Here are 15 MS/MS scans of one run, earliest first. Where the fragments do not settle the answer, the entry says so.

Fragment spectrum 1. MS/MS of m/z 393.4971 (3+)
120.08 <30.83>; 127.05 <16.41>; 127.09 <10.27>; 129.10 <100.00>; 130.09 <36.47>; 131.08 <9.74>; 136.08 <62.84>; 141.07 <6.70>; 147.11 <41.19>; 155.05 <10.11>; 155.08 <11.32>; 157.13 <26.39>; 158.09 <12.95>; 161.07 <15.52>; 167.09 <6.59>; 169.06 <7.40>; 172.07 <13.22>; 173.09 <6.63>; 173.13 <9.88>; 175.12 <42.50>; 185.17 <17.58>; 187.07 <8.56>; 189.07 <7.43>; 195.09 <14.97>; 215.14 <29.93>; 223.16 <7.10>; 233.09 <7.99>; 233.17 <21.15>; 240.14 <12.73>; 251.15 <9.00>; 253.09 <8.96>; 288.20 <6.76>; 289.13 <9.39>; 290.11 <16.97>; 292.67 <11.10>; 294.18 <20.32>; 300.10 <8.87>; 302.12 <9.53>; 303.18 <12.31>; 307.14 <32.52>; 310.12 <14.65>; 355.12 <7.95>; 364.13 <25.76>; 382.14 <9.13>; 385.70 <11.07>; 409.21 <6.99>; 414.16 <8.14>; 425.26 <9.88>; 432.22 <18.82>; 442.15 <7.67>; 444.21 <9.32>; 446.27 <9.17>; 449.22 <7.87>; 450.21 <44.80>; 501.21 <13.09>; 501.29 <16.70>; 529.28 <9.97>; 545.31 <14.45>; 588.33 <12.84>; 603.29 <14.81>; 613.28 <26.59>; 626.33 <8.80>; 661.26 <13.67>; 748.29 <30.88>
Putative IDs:
- IEGMSC(cam)GHC(cam)K (confidence 99%)
Mods: carbamidomethylation on C6 and carbamidomethylation on C9; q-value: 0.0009
Marked peaks: {"y1-H2O": 129.10, "y1": 147.11, "y1-NH3": 130.09, "y2": 307.14, "y6": 748.29, "a2": 215.14, "y5": 661.26, "y2-H2O": 289.13, "y3": 444.21}

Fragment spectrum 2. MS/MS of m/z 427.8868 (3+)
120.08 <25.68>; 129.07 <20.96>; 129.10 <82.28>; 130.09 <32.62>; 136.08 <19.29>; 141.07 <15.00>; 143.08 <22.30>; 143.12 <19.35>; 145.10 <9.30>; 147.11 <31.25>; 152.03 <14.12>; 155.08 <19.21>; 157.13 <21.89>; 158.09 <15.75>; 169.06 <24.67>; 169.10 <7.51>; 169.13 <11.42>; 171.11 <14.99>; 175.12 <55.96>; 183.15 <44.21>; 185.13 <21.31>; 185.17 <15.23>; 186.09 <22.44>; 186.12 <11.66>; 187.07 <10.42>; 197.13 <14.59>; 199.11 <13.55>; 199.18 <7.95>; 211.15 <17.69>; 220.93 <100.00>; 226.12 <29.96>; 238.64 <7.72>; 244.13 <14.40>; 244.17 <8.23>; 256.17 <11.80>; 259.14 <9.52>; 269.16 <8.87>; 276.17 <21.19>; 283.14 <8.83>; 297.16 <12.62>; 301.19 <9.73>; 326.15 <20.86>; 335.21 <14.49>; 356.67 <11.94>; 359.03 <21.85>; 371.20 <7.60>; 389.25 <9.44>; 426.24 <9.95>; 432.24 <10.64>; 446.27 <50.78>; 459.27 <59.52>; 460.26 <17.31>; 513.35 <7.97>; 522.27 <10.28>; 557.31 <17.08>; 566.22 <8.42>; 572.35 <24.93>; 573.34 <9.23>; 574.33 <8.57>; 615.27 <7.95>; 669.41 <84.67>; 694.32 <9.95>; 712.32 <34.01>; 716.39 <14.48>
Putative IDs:
- AAIAATAPEDSHK (confidence 90%)
Mods: none; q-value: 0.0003
Marked peaks: {"y1-H2O": 129.10, "y6": 712.32, "y1-NH3": 130.09, "y1": 147.11, "b2": 143.08, "y6++": 356.67, "b3": 256.17, "y6-H2O": 694.32, "y5": 615.27, "y3": 371.20}

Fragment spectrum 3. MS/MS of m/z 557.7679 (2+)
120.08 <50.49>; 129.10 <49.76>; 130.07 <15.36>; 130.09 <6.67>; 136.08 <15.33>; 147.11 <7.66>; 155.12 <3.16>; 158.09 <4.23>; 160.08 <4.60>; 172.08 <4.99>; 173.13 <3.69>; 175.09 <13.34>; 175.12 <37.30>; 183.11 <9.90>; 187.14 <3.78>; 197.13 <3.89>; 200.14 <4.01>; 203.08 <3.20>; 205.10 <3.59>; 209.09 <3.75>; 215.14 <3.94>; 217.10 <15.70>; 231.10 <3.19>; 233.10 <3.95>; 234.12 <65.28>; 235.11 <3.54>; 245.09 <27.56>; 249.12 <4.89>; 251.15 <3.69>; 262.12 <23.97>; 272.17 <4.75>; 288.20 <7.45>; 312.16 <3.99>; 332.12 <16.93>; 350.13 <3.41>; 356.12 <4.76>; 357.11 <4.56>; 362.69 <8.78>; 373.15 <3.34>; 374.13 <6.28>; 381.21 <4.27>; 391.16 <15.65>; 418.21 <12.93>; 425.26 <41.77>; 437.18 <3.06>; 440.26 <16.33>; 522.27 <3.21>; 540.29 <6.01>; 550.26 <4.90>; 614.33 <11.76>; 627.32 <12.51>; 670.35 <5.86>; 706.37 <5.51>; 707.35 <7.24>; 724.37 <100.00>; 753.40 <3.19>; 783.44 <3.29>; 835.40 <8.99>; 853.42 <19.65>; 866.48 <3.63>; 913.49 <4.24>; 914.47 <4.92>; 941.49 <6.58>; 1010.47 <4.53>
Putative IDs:
- NFEPSDHLR (confidence 99%)
Mods: none; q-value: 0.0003
Marked peaks: {"y6": 724.37, "a2": 234.12, "imm F": 120.08, "y3": 425.26, "y1": 175.12, "b2-NH3": 245.09, "b2": 262.12, "y7": 853.42, "b3": 391.16, "y7-H2O++": 418.21, "y5": 627.32, "y7-H2O": 835.40, "y6++": 362.69, "y2": 288.20, "y6-NH3": 707.35, "b3-NH3": 374.13, "y4": 540.29, "y6-H2O": 706.37, "int. PSDHL": 550.26, "y1-NH3": 158.09, "int. HL": 251.15, "b3-H2O": 373.15, "int. PSDH": 437.18}

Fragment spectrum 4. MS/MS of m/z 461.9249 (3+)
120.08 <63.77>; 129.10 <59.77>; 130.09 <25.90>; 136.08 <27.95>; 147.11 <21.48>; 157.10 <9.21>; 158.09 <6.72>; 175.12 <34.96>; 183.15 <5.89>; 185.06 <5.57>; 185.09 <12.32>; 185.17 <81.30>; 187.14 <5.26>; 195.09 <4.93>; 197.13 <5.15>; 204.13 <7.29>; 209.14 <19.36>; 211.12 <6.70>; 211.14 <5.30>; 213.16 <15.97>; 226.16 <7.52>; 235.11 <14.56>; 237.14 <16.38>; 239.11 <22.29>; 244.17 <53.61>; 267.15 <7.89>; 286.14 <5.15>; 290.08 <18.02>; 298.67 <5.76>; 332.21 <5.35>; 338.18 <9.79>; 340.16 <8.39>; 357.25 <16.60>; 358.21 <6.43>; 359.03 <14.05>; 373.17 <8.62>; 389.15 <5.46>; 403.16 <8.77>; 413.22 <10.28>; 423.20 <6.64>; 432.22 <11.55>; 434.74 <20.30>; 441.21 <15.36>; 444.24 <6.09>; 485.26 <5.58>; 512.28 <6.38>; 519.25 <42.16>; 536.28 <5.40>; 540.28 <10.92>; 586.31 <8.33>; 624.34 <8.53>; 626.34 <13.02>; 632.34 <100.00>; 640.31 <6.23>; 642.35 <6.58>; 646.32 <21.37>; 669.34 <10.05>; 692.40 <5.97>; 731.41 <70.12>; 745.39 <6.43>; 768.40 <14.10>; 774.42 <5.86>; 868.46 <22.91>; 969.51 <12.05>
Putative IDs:
- VLTTTHVLSGAER (confidence 99%)
Mods: none; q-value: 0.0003
Marked peaks: {"y6": 632.34, "a2": 185.17, "y7": 731.41, "y5": 519.25, "y1": 175.12, "y8": 868.46, "y8++": 434.74, "b2": 213.16, "int. TTTH": 441.21, "y9": 969.51, "y4": 432.22, "int. THV": 338.18, "int. TTH": 340.16, "y11++": 586.31, "y1-NH3": 158.09, "y9++": 485.26}

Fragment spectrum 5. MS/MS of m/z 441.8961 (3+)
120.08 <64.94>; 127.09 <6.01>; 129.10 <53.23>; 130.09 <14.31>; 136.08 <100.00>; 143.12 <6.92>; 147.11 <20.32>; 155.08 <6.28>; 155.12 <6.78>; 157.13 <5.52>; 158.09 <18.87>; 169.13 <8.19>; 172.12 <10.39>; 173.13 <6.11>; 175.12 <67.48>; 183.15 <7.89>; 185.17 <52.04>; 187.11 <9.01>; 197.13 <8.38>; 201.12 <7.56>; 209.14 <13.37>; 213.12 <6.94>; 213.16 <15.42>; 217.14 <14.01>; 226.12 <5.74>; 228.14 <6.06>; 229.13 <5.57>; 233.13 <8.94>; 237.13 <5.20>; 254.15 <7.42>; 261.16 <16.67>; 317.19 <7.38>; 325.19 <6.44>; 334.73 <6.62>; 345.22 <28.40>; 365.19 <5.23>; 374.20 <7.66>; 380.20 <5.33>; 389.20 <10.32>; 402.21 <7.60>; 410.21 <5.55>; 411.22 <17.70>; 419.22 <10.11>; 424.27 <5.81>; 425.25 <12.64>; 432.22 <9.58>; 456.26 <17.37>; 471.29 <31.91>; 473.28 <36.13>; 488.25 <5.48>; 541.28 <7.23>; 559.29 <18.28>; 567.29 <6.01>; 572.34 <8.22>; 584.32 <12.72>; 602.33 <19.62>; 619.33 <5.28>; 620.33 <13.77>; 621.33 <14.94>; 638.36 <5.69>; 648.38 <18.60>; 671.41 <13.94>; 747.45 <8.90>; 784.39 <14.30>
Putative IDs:
- KMVEAYEQGLR (confidence 99%)
Mods: none; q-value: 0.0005
Marked peaks: {"imm Y": 136.08, "y1": 175.12, "y4": 473.28, "y3": 345.22, "y5": 602.33, "y1-NH3": 158.09, "b5": 559.29, "y4-NH3": 456.26, "y5-H2O": 584.32, "b5-H2O": 541.28, "b4": 488.25}

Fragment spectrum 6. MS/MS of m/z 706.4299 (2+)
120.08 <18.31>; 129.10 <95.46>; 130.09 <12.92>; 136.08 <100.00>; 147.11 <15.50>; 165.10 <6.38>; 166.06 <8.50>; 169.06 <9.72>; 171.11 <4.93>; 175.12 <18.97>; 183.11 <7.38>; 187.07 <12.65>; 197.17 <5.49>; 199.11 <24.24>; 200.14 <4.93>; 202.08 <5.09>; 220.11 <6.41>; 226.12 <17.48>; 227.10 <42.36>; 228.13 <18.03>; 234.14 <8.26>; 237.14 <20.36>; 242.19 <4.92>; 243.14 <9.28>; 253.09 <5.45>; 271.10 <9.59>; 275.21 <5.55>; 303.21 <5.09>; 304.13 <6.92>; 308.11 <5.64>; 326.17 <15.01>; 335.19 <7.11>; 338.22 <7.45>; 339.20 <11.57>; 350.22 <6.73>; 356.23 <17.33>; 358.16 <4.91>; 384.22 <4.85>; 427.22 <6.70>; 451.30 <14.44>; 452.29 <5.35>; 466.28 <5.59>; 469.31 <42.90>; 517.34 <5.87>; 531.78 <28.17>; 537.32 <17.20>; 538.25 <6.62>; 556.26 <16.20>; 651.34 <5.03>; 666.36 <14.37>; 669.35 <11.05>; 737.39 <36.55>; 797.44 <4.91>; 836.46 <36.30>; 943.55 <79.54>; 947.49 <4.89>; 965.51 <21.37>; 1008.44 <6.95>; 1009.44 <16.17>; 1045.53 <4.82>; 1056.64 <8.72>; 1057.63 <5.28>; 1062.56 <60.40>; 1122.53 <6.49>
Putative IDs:
- LNKIPTIDEIKK (confidence 99%)
Mods: none; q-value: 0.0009
Marked peaks: {"y1-H2O": 129.10, "y8": 943.55, "b4": 469.31, "b2": 228.13, "b3": 356.23, "int. PTIDE": 556.26, "y1": 147.11, "b4-H2O": 451.30, "y1-NH3": 130.09, "b3-NH3": 339.20, "int. PTIDEI": 669.35, "b3-H2O": 338.22, "int. PTID": 427.22, "y4": 517.34, "y2": 275.21, "a2": 200.14, "int. IDE": 358.16}
Looks chimeric with: EGYPEVAEAYKR (2+), giving y1 175.12, b2 187.07, y2 303.21, y3 466.28, y4 537.32, y5 666.36, y6 737.39, y7 836.46, y8 965.51, y9 1062.56

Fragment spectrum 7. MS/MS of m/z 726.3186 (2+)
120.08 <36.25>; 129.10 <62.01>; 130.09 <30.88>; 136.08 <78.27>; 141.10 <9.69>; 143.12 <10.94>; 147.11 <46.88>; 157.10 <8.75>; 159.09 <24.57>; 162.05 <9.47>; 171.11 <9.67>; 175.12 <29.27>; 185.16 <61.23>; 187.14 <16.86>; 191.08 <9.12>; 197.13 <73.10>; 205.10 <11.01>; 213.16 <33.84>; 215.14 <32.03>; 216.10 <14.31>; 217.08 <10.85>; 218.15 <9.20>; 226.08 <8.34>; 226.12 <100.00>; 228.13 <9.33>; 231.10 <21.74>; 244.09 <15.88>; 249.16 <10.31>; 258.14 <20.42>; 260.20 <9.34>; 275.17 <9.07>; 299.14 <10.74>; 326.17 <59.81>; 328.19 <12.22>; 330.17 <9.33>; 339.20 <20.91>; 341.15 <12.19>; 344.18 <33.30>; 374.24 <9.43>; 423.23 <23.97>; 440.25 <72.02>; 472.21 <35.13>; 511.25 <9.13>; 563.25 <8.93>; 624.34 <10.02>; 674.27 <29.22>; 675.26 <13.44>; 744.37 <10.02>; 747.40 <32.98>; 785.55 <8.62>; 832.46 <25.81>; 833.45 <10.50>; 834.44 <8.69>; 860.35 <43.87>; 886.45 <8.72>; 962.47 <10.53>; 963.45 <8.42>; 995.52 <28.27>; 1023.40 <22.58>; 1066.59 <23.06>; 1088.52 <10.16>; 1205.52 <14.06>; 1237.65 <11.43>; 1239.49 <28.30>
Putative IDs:
- VIDTYWSDHC(cam)R (confidence 90%)
Mods: carbamidomethylation on C10; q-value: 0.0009
Marked peaks: {"imm Y": 136.08, "a2": 185.16, "y6": 860.35, "y3": 472.21, "b2": 213.16, "y1": 175.12, "y5": 674.27, "y9": 1239.49, "imm W": 159.09, "y7": 1023.40, "b3": 328.19}

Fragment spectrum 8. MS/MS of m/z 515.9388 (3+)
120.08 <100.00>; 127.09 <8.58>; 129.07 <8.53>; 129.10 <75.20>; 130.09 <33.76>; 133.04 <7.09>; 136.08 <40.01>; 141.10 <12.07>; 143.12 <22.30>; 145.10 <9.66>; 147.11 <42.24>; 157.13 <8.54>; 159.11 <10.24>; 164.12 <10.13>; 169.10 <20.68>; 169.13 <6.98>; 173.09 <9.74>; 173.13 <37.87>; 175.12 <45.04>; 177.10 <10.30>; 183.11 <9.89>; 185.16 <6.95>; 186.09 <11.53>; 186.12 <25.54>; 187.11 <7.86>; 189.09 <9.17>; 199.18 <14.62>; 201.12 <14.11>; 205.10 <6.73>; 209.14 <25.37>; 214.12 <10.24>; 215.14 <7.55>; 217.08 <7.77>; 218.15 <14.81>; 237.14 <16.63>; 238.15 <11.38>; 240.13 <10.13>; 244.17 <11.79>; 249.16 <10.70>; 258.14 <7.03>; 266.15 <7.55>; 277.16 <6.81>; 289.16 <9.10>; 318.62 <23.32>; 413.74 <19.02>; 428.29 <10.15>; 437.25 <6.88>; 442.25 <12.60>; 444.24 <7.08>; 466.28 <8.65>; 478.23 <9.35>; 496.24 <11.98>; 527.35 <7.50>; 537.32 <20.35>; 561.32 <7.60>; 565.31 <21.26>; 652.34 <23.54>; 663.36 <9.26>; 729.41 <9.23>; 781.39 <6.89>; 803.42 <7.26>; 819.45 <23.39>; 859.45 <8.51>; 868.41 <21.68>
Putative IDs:
- HVSIAGLSEDAYKR (confidence 99%)
Mods: none; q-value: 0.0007
Marked peaks: {"y1": 175.12, "imm Y": 136.08, "a2": 209.14, "y5": 652.34, "y7": 868.41, "b6": 565.31, "y4": 537.32, "b2": 237.14, "b10-H2O++": 496.24, "int. GLS-H2O": 240.13, "int. DAYK": 478.23, "y3": 466.28, "int. GLS": 258.14, "y6": 781.39, "b4": 437.25}

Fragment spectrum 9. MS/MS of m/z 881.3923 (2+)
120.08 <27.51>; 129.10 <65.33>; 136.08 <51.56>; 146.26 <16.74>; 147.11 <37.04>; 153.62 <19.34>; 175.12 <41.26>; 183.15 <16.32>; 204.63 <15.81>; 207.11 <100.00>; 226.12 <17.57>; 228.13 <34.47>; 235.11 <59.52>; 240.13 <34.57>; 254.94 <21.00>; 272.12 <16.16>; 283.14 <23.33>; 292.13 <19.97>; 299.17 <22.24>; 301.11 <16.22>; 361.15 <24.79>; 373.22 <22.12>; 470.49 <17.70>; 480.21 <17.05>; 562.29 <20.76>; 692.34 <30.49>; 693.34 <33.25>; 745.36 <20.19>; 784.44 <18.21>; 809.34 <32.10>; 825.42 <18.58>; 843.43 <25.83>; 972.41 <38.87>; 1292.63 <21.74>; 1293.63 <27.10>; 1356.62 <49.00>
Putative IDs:
- SFGNPSSLYSM(ox)SDTPR (confidence 90%)
Mods: oxidation on M11; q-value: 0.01
Marked peaks: {"a2": 207.11, "b2": 235.11, "imm Y": 136.08, "y12": 1356.62, "y1": 175.12, "y8": 972.41, "y7": 809.34, "imm F": 120.08, "y3": 373.22, "b3": 292.13, "int. PSS": 272.12}

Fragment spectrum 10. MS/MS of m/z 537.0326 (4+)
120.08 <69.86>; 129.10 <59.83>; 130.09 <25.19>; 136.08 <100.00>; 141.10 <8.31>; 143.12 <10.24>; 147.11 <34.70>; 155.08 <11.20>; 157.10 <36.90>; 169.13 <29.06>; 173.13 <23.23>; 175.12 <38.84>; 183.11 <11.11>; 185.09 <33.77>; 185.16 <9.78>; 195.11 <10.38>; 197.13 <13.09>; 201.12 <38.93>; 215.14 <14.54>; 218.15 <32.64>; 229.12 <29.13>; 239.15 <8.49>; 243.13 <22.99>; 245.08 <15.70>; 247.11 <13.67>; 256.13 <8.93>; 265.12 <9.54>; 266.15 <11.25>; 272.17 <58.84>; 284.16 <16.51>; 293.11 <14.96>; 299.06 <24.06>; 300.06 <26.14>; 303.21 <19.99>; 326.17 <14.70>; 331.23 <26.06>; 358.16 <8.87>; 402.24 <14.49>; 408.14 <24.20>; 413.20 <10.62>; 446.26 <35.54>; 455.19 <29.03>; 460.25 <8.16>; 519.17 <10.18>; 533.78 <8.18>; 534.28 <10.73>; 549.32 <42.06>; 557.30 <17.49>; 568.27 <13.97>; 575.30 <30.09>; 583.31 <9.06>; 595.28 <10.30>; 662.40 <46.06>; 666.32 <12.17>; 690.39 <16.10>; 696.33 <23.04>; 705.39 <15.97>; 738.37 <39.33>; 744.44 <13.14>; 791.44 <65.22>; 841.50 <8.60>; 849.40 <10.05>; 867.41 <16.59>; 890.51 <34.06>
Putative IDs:
- TSHEIQKIEVLEYEDLAK (confidence 99%)
Mods: none; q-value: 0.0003
Marked peaks: {"imm Y": 136.08, "y1-H2O": 129.10, "y6": 738.37, "y2-NH3": 201.12, "y4": 446.26, "y1": 147.11, "y2": 218.15, "y5": 575.30, "b4": 455.19, "y3": 331.23, "y1-NH3": 130.09, "int. YED": 408.14, "b6": 696.33, "y7": 867.41, "b5": 568.27, "b9++ iso1": 534.28, "y7-H2O": 849.40, "b10++": 583.31, "int. EDL": 358.16, "b9++": 533.78, "b8-H2O++": 460.25}

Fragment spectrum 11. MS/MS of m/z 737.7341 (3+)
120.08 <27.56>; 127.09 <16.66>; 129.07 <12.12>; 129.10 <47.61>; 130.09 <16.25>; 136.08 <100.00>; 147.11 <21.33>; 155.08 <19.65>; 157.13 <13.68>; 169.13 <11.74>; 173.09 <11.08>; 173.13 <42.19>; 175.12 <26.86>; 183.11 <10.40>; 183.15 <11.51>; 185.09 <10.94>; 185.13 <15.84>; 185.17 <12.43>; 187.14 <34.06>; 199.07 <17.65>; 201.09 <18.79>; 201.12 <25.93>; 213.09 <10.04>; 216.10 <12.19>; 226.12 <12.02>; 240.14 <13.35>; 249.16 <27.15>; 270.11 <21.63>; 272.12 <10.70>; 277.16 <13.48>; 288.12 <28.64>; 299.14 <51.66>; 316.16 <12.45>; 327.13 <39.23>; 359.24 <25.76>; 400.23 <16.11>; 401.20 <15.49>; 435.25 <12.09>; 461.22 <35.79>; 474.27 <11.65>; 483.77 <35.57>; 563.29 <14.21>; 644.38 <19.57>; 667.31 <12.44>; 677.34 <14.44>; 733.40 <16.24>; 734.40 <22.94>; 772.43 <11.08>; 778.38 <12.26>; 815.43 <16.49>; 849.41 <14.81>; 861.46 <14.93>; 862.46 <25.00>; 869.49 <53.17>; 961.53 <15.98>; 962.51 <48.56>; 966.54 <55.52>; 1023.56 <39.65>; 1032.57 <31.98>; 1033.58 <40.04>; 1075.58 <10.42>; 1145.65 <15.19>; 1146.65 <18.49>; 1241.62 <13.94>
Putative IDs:
- EKVGGTVTVVSMGPPQAVDALR (confidence 90%)
Mods: none; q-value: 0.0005
Marked peaks: {"y9": 966.54, "y8": 869.49, "b20++": 962.51, "y10": 1023.56, "y9++": 483.77, "y21-H2O++": 1032.57, "y1": 175.12, "y3": 359.24, "y17-NH3++": 862.46, "y6": 644.38, "y12": 1241.62, "b2-H2O": 240.14, "int. GGT": 216.10, "y8++": 435.25, "y4": 474.27, "b8": 772.43}

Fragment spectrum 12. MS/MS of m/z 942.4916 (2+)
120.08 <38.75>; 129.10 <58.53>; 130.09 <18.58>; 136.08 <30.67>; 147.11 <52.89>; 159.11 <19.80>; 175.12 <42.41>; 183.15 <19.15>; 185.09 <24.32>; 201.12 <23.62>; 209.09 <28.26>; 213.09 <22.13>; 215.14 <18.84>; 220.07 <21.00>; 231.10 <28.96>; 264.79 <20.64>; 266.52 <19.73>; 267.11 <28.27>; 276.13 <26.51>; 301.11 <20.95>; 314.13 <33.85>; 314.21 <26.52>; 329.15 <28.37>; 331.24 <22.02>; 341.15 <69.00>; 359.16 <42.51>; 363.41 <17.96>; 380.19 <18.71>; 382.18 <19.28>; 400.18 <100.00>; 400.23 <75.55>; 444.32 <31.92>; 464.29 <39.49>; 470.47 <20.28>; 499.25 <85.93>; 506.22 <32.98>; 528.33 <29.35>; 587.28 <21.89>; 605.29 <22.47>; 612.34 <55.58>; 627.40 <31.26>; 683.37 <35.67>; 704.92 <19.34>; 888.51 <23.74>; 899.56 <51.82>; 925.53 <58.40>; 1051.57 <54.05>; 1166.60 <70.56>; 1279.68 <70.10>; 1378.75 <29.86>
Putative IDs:
- ETQFVLDYFNVKPQR (confidence 90%)
Mods: none; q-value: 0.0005
Marked peaks: {"y3": 400.23, "y9": 1166.60, "y10": 1279.68, "b3-H2O": 341.15, "y8": 1051.57, "b3": 359.16, "y1": 175.12, "imm F": 120.08, "b4": 506.22, "y5": 627.40, "imm Y": 136.08, "y11": 1378.75, "y4": 528.33, "b2": 231.10, "int. QF": 276.13, "y7": 888.51, "b5": 605.29, "b2-H2O": 213.09, "b5-H2O": 587.28}

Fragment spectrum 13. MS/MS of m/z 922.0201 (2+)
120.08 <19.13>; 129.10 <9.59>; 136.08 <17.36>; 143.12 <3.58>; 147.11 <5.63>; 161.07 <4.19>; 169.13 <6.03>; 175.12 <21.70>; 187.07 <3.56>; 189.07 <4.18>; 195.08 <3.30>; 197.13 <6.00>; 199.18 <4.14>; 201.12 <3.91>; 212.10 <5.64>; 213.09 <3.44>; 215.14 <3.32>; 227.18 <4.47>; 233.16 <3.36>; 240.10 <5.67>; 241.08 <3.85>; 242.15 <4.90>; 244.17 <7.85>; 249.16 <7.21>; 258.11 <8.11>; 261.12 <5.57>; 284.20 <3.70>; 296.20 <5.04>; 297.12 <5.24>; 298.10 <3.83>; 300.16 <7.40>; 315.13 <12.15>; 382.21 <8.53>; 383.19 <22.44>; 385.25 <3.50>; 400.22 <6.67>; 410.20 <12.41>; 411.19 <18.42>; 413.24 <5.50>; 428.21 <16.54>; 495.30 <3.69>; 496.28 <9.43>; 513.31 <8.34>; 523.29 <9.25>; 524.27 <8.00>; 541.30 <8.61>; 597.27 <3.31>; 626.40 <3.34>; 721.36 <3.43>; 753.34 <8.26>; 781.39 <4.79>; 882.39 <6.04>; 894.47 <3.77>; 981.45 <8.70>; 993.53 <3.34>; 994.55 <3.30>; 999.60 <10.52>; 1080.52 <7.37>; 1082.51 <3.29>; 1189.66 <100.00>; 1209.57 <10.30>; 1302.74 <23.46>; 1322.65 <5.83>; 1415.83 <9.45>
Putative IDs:
- QEGLIIPVVITVYQDR (confidence 99%)
Mods: none; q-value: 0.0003
Marked peaks: {"y10": 1189.66, "y11": 1302.74, "y1": 175.12, "b4-NH3": 411.19, "imm Y": 136.08, "b4": 428.21, "b4-H2O": 410.20, "b3": 315.13, "y12": 1415.83, "b5-H2O": 523.29, "b5": 541.30, "b2": 258.11, "b5-NH3": 524.27, "int. EGL": 300.16, "a4": 400.22, "int. PV-CO": 169.13, "int. PV": 197.13, "b2-H2O": 240.10, "int. EGLI": 413.24, "b3-H2O": 297.12, "int. PVV": 296.20, "y6": 781.39, "int. LI": 227.18, "int. LI-CO": 199.18, "int. TV": 201.12, "b2-NH3": 241.08, "b3-NH3": 298.10, "y7": 894.47, "int. GLI": 284.20, "int. EG": 187.07, "y8": 993.53, "int. IT": 215.14}

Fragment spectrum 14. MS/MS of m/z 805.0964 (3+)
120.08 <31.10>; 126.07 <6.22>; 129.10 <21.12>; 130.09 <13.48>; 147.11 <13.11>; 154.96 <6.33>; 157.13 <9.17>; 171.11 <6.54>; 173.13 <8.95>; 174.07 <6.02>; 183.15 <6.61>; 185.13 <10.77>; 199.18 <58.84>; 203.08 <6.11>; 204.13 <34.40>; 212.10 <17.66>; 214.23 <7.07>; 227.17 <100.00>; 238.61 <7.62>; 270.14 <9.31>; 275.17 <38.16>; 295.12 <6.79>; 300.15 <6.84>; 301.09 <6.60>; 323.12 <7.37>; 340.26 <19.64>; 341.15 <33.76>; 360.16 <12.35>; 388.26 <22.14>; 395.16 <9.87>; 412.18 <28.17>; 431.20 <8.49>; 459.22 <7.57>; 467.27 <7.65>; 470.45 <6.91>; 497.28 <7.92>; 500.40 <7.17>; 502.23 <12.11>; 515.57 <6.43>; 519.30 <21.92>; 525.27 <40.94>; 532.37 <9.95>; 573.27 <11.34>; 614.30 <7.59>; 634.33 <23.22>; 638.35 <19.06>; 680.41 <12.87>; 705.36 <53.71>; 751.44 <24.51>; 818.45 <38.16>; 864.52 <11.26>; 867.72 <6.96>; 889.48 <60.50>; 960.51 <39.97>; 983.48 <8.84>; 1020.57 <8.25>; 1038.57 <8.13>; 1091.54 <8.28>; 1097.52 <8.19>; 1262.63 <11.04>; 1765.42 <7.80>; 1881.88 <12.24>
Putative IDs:
- LILPNEAISSLGNMAAIADMLAGK (confidence 99%)
Mods: none; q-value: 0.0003
Marked peaks: {"b2": 227.17, "y9": 889.48, "a2": 199.18, "y7": 705.36, "int. PNEAI": 525.27, "y10": 960.51, "y3": 275.17, "y8": 818.45, "y2": 204.13, "int. PNE": 341.15, "int. PNEA": 412.18, "b7": 751.44, "y6": 634.33, "y4": 388.26, "y5": 519.30, "y1-H2O": 129.10, "b3": 340.26, "int. PN": 212.10, "y1-NH3": 130.09, "y1": 147.11, "b6": 680.41, "int. DML": 360.16, "b8": 864.52, "y13": 1262.63, "int. AI": 185.13, "int. AI-CO": 157.13, "int. IADM": 431.20, "y11": 1091.54, "b10-H2O": 1020.57, "b10": 1038.57, "int. IAD": 300.15, "int. LG": 171.11, "int. MA": 203.08}

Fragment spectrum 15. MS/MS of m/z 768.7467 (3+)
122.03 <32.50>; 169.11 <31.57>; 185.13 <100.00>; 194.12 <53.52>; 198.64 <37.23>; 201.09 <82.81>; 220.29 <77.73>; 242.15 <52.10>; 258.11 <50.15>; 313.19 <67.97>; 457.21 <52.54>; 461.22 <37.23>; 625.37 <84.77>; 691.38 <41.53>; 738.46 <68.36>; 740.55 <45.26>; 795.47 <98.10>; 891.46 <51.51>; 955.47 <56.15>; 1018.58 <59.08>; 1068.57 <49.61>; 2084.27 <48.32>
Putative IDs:
- IGIAAQALGLAEGALAEALNYM(ox)K (confidence 60%)
- other (confidence 40%)
Marked peaks: {"b9": 795.47, "b7": 625.37, "b8": 738.46, "int. QAL": 313.19, "y8": 955.47, "y3": 457.21, "int. GIA": 242.15, "y8-CH4SO": 891.46, "int. AEG": 258.11, "y9": 1068.57, "y6-CH4SO": 691.38}

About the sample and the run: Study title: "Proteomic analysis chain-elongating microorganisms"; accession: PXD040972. A chain-elongating enrichment culture dominated by Clostridium kluyveri was grown in batch bioreactors with ethanol as the only substrate (or with added acetate or butyrate) to test whether the catabolic stoichiometry shifts, for example to direct ethanol-to-hexanoate conversion. Whole-cell shotgun proteomics compared biomass from the inoculum with samples taken at the start of later metabolic phases of the ethanol-only batch, each injected in technical replicate. Experimental condition: organism: Clostridium kluyveri-dominated enrichment culture; material: cell pellet; medium: mineral medium. The protease here was trypsin. The spectra come from Q Exactive, and fragmentation was by HCD.